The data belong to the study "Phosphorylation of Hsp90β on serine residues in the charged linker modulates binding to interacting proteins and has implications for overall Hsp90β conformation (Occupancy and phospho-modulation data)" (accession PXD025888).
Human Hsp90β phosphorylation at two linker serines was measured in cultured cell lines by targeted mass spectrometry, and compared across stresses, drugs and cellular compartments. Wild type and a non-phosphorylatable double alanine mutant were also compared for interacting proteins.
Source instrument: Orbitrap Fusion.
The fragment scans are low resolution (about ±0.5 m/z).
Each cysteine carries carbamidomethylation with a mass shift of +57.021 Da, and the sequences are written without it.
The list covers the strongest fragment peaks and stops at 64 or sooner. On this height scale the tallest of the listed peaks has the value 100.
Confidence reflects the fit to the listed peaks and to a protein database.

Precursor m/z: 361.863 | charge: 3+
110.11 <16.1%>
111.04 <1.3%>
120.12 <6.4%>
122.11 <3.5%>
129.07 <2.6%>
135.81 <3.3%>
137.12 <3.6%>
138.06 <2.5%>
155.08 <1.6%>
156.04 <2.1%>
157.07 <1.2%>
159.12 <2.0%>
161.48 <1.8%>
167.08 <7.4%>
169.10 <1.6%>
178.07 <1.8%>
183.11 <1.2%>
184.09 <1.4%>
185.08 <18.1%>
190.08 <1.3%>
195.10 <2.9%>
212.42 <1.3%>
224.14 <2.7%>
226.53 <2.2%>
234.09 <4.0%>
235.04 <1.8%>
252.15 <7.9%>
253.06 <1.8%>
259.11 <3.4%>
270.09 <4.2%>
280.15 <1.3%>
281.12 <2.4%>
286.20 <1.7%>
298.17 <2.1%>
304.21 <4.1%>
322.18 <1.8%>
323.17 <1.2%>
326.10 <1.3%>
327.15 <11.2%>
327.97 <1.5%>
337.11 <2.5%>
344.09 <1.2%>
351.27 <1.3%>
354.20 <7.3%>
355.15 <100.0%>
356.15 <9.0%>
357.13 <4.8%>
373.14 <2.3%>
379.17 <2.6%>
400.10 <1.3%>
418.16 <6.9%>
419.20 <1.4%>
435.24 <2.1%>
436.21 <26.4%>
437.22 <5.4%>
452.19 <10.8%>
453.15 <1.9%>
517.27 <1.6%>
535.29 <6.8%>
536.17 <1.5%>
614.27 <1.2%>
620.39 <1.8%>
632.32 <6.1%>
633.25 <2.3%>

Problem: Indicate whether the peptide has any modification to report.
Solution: Yes, the peptide carries a heavy SILAC label on R1 and a heavy SILAC label on R10.

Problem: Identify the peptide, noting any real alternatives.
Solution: R[+10.0083]MGPPVGGHR[+10.0083] (prob. 99%)

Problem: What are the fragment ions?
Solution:
- imm(H), 110.11
- y1-H2O, 167.08
- y1, 185.08
- b2-NH3, 281.12
- b2, 298.17
- a3, 327.15
- b3-H2O, 337.11
- b3, 355.15
- y3, 379.17
- y4-H2O, 418.16
- y4-H2O isotope, 419.20
- y4, 436.21
- y4 isotope, 437.22
- b4, 452.19
- b4 isotope, 453.15
- y5, 535.29
- y5 isotope, 536.17
- y6, 632.32
- y6 isotope, 633.25

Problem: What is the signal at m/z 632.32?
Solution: The peak at m/z 632.32 comes from y6, that is, the last 6 residues (PVGGHR), charge 1+.

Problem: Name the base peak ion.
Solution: Ion: b3. m/z: 355.15. Corresponds to the first 3 residues (RMG), charge 1+.